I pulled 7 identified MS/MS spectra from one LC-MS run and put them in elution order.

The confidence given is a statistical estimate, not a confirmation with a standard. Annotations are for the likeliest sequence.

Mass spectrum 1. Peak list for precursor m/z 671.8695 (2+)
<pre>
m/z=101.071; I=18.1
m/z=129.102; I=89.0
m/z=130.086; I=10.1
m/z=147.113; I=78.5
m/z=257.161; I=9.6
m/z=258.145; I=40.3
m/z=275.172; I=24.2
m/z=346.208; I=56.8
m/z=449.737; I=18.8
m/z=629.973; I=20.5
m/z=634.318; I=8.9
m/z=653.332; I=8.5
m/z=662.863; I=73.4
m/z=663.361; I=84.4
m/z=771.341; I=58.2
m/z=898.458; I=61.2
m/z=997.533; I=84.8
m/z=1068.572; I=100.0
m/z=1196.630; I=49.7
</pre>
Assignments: {"y1 +K": 147.113, "y2 +Q": 275.172, "y3 +A": 346.208, "b8": 898.458, "b8^2+": 449.737, "b9 +V": 997.533, "b10 +A": 1068.572, "b11 +Q": 1196.630, "y1-18": 129.102, "y1-17": 130.086, "y2-18": 257.161, "y2-17": 258.145, "p-18^2+": 662.863, "p-17^2+": 663.361, "immonium Q": 101.071}
Top hit: ELERVEAAVAQK
Conf.: very likely
Next best: none

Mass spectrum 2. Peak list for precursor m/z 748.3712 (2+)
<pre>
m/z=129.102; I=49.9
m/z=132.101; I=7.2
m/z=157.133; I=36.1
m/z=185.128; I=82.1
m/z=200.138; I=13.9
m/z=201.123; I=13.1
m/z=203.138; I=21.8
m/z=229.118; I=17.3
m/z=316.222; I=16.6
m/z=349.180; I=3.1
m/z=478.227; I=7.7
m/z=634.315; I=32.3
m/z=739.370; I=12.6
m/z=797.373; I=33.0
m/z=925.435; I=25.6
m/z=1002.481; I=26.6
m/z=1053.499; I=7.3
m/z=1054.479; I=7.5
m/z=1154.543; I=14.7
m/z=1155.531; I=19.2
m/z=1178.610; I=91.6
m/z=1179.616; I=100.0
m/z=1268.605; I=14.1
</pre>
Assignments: {"y3 +SSR": 349.180, "y4 +E": 478.227, "y6 +GV": 634.315, "y7 +Y": 797.373, "y8 +Q": 925.435, "y9 +Q": 1053.499, "y10 +T": 1154.543, "b2 +EV": 229.118, "a2": 201.123, "p-18^2+": 739.370}
Top hit: EVLTQQYGVESSR
Conf.: near certain
Next best: none

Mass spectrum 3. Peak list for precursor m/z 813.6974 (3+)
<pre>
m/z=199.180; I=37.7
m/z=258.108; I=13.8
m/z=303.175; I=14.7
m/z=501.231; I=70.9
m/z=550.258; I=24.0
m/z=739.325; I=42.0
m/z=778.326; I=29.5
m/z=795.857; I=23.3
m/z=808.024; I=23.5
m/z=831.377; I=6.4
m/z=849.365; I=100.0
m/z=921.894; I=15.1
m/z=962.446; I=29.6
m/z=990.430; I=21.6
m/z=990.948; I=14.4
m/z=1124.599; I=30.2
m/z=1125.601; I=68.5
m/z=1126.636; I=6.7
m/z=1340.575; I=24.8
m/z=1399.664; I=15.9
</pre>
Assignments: {"y2 +QR": 303.175, "y5 +WC[Carbamidomethyl]E": 778.326, "y6 +A": 849.365, "y7 +L": 962.446, "y8^2+ +H": 550.258, "y15^2+": 921.894, "y16^2+ +H": 990.430, "b12": 1340.575, "b13^2+ +H": 739.325, "b14^2+ +L": 795.857, "b15^2+ +A": 831.377, "p-17^3+": 808.024, "EQ internal": 258.108}
Top hit: KAMEHAAEEEVDHLAWC[Carbamidomethyl]EQR
Conf.: very likely
Next best: none

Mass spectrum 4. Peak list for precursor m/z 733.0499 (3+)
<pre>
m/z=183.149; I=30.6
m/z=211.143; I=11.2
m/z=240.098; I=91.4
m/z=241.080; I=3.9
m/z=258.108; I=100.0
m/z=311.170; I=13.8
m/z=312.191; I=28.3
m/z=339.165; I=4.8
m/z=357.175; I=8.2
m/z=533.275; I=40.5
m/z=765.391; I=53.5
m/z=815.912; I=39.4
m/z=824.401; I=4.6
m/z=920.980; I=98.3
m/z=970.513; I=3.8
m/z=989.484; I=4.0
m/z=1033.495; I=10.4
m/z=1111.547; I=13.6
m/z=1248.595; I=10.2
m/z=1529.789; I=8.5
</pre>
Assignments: {"y5": 533.275, "y7 +YQ": 824.401, "y10 +STV": 1111.547, "y11 +H": 1248.595, "y14 +PIA": 1529.789, "y14^2+": 765.391, "y15^2+ +T": 815.912, "y17^2+ +PI": 920.980, "y18^2+ +V": 970.513, "b2 +EQ": 258.108, "b3 +V": 357.175, "b2-18": 240.098, "b2-17": 241.080, "b3-18": 339.165, "PI-28 internal": 183.149, "PI internal": 211.143, "PIT internal": 312.191}
Top hit: EQVPITPIAHSTVYQPMSAK
Conf.: very likely
Next best: none

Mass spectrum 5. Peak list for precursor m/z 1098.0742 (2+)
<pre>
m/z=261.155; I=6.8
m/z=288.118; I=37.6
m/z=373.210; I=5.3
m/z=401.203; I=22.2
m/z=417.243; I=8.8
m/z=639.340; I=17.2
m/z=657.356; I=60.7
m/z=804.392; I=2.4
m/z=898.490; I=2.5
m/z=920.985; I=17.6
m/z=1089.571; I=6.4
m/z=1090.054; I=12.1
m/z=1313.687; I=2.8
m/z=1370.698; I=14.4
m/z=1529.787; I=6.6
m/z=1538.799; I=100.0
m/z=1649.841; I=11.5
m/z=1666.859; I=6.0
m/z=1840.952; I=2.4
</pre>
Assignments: {"y2 +NK": 261.155, "y4 +GV": 417.243, "y12": 1313.687, "y13 +G": 1370.698, "y15 +PA": 1538.799, "y16 +Q": 1666.859, "b3 +SEA": 288.118, "b4 +I": 401.203, "b6 +KQ": 657.356, "y16-17": 1649.841, "b6-18": 639.340, "a4": 373.210, "p-17^2+": 1089.571}
Top hit: SEAIKQPAGPEGIIQMQGVNK
Conf.: very likely
Next best: none

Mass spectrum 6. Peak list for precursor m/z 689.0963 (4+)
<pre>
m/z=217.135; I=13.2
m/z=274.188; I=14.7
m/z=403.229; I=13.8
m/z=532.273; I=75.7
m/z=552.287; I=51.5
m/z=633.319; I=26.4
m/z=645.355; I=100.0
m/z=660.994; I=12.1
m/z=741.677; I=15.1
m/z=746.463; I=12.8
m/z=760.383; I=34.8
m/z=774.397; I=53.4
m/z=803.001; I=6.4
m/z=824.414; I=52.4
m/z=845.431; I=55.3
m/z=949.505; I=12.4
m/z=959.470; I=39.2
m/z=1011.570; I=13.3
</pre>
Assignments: {"y2 +VR": 274.188, "y3 +E": 403.229, "y4 +E": 532.273, "y5 +L": 645.355, "y6 +E": 774.397, "y7 +A": 845.431, "y8 +N": 959.470, "b13^2+": 760.383, "b14^2+ +Q": 824.414, "a2": 217.135}
Top hit: MINKESLTHHISQQFNAELEEVR
Conf.: very likely
Next best: none

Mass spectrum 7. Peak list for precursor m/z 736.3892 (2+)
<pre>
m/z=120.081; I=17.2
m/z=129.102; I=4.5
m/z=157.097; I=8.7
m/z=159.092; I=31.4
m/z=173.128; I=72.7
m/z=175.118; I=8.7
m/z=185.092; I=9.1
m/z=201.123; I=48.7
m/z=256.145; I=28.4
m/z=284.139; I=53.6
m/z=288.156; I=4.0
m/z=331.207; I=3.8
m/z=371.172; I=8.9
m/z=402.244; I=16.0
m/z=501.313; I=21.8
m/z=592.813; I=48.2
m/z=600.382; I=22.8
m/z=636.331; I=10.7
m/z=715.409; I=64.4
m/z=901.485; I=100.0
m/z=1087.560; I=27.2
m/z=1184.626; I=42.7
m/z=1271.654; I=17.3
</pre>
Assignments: {"y1 +R": 175.118, "y3 +GV": 331.207, "y4 +A": 402.244, "y5 +V": 501.313, "y6 +V": 600.382, "y7 +D": 715.409, "y8 +W": 901.485, "y9 +W": 1087.560, "y10 +P": 1184.626, "y10^2+": 592.813, "y11 +S": 1271.654, "y11^2+": 636.331, "b2 +SI": 201.123, "b3 +S": 288.156, "a2": 173.128, "GV-28 internal": 129.102, "GV internal": 157.097, "SP internal": 185.092, "PW-28 internal": 256.145, "PW internal": 284.139, "SPW internal": 371.172, "immonium W": 159.092}
Top hit: SISPWWDVVAGVR
Conf.: near certain
Next best: none

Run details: Sampled organism(s): Pseudomonas putida KT2440. Conditions of this sample: strain: PaW85 (KT2440 isogenic); material: whole cells; genotype: wild type; medium: M9 glucose + casamino acids; time: mid-log phase. Proteins were proteolysed with trypsin. Acquisition was done on LTQ Orbitrap XL.